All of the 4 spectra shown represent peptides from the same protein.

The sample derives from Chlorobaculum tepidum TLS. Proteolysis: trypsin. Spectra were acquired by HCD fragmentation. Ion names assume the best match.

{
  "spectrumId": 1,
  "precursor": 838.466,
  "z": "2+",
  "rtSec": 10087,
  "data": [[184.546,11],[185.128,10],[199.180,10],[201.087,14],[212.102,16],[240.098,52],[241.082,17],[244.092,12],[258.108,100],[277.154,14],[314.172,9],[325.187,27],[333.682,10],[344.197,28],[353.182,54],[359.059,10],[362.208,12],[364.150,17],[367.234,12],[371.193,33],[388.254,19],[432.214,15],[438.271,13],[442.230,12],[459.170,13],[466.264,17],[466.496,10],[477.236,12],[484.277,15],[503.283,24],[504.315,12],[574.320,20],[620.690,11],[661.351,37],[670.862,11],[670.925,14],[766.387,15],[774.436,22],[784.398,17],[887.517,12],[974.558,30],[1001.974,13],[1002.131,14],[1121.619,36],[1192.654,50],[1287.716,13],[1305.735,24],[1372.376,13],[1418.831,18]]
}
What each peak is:
  388.254 y3 +QLK
  503.283 y4 +D
  574.320 y5 +A
  661.351 y6 +S
  774.436 y7 +L
  887.517 y8 +L
  974.558 y9 +S
  1121.619 y10 +F
  1192.654 y11 +A
  1305.735 y12 +I
  1418.831 y13 +I
  258.108 b2 +EQ
  371.193 b3 +I
  484.277 b4 +I
  240.098 b2-H2O
  241.082 b2-NH3
  353.182 b3-H2O
  466.264 b4-H2O
  185.128 int(IA)
  244.092 int(DQ)
Proposed peptide: EQIIAFSLLSADQLK, 0.99

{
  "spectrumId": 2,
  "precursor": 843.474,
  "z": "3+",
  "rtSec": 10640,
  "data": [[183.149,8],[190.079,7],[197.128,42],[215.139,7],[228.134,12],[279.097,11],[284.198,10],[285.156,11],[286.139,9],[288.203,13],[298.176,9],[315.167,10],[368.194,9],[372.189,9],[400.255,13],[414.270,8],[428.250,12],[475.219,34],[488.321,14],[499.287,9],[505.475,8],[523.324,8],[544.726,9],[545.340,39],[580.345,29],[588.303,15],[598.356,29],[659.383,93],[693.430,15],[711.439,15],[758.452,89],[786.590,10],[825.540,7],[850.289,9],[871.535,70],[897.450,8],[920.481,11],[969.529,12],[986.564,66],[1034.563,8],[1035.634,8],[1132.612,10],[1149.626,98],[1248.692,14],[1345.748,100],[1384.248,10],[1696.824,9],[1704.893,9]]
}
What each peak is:
  288.203 y2 +LR
  488.321 y4 +TV
  545.340 y5 +G
  659.383 y6 +N
  758.452 y7 +V
  871.535 y8 +L
  986.564 y9 +D
  1149.626 y10 +Y
  1248.692 y11 +V
  1345.748 y12 +P
  1704.893 y16
  284.198 b3 +AVI
  499.287 b6 +GTG
  598.356 b7 +V
  711.439 b8 +I
  969.529 y9-NH3
  580.345 b7-H2O
  693.430 b8-H2O
  197.128 int(PV)
  228.134 int(LN)
  279.097 int(YD)
  285.156 int(LNG)
  286.139 int(STP)
  298.176 int(TPV)
  315.167 int(GTGV)
  372.189 int(LNGS)
  475.219 int(PVYD)
  588.303 int(PVYDL)
Proposed peptide: AVIGTGVILNGSTPVYDLVNGTVLR, 0.99

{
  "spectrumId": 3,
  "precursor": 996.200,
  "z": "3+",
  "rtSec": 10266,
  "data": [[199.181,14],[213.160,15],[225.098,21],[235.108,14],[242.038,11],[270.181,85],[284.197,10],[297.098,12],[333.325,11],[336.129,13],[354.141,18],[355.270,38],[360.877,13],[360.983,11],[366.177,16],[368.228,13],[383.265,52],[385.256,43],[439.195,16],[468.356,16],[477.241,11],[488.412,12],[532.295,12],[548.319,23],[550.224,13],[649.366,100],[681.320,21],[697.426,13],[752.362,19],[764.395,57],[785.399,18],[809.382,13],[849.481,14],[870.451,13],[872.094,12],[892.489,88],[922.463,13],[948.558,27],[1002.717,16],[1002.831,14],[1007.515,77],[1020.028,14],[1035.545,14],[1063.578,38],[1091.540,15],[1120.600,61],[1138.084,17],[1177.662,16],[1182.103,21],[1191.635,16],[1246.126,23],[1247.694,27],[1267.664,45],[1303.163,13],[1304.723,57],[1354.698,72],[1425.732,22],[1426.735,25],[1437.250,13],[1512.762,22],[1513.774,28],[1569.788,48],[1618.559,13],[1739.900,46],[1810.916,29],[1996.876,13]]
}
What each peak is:
  385.256 y3 +PLR
  548.319 y4 +Y
  649.366 y5 +T
  764.395 y6 +D
  892.489 y7 +K
  1007.515 y8 +D
  1120.600 y9 +I
  1267.664 y10 +F
  1354.698 y11 +S
  1425.732 y12 +A
  1512.762 y13 +S
  1569.788 y14 +G
  785.399 y14²⁺
  1739.900 y16 +GL
  870.451 y16²⁺
  1810.916 y17 +A
  1020.028 y19²⁺ +DL
  1138.084 y21²⁺ +HV
  1246.126 y23²⁺ +ES
  1437.250 y27²⁺
  270.181 b3 +LGV
  383.265 b4 +L
  849.481 b8
  948.558 b9 +V
  1063.578 b10 +D
  532.295 b10²⁺
  1247.694 b12 +LA
  1304.723 b13 +G
  368.228 y3-NH3
  355.270 a4
  213.160 int(VL)
  225.098 int(SH)
  235.108 int(SF)
  336.129 int(ESH-H2O)
  354.141 int(ESH)
  439.195 int(SHVD)
  1426.735 y12 13C
  1513.774 y13 13C
Proposed peptide: LGVLIESHVDLAGLGSASFIDKDTYPLR, 0.99

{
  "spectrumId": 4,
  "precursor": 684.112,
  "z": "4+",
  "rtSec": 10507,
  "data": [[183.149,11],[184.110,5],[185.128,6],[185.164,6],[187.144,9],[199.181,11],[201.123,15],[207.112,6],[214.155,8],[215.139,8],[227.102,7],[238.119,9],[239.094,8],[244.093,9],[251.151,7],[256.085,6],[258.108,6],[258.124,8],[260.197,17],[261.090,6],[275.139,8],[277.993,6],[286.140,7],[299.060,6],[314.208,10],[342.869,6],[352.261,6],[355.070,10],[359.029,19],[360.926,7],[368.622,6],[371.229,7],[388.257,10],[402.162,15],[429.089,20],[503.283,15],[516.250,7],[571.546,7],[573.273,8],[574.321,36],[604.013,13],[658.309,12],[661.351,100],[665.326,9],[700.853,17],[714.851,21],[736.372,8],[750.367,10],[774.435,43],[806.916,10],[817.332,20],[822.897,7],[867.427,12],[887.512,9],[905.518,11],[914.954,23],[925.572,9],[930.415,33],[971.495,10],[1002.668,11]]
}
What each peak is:
  260.197 y2 +LK
  388.257 y3 +Q
  503.283 y4 +D
  574.321 y5 +A
  661.351 y6 +S
  774.435 y7 +L
  887.512 y8 +L
  261.090 b2 +ME
  817.332 b6
  930.415 b7 +I
  658.309 b10²⁺ +KEQ
  714.851 b11²⁺ +I
  806.916 b13²⁺ +IA
  371.229 y3-NH3
  914.954 b15-H2O²⁺
  971.495 b16-H2O²⁺
  185.128 int(IA)
  201.123 int(SL)
  244.093 int(DQ)
  258.108 int(EQ)
  314.208 int(SLL)
  402.162 int(SADQ)
Proposed peptide: MEQYHQIKEQIIAFSLLSADQLK, 0.99

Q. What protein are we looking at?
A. 2,3,4,5-tetrahydropyridine-2,6-dicarboxylate N-succinyltransferase (dapD, Q8KAA7).

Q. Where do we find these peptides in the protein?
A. MEQYHQIKEQIIAFSLLSADQLK (1-23), EQIIAFSLLSADQLK (9-23), LGVLIESHVDLAGLGSASFIDKDTYPLR (70-97), AVIGTGVILNGSTPVYDLVNGTVLR (204-228).

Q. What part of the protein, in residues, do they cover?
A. Coverage 27% (76/286 residues).